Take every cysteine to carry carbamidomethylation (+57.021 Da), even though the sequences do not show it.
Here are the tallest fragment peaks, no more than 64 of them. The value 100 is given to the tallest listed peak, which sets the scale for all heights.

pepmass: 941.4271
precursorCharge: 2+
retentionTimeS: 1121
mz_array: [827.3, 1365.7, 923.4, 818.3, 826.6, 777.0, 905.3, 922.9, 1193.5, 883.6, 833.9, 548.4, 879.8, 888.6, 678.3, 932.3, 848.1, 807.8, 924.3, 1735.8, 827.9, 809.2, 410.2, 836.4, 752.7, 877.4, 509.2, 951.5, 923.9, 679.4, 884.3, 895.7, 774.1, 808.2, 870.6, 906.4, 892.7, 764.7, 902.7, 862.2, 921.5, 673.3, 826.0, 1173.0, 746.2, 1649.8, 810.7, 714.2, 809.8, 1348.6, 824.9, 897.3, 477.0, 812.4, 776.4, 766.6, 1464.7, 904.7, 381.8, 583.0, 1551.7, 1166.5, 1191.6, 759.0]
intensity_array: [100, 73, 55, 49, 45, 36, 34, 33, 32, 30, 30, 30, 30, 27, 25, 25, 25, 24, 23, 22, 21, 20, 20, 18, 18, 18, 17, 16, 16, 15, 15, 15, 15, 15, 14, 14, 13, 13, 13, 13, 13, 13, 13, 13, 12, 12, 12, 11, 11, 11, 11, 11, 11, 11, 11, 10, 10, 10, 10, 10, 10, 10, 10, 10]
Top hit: ASTASVGDGGQSSNDAKDSK
Estimated probability: 0.99
Chemical formula: C72H120N24O35 | Calculated mass: 1880.8348 Da | Share of listed intensity explained: 19% | Bonds covered: 8 of 19 | Measured neutral mass: 1880.840 Da | Residues the ladder does not order: A1-A4, G7-D8, G10-Q11, S12-D15, A16-S19
Peaks accounted for: y14 at 1365.7; y12 at 1193.5; y5 at 548.4; parent-H2O++ at 932.3; b19 at 1735.8; y9 at 951.5; b9 at 746.2; y14-NH3 at 1348.6; y16++ at 776.4; y15 at 1464.7; y16 at 1551.7

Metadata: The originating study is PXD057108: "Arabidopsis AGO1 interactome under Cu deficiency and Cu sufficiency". Sample species: Arabidopsis thaliana. Recorded for this sample: strain: Col-0; material: seedlings; time: 12 days growth; extract: Strep-Tactin affinity purification of TST-AGO1 complexes. Enzyme: trypsin. The peptide ions were fragmented by CID; the mass spectrometer was Orbitrap Fusion. Fragments were measured at unit resolution, so match them within 0.5 m/z.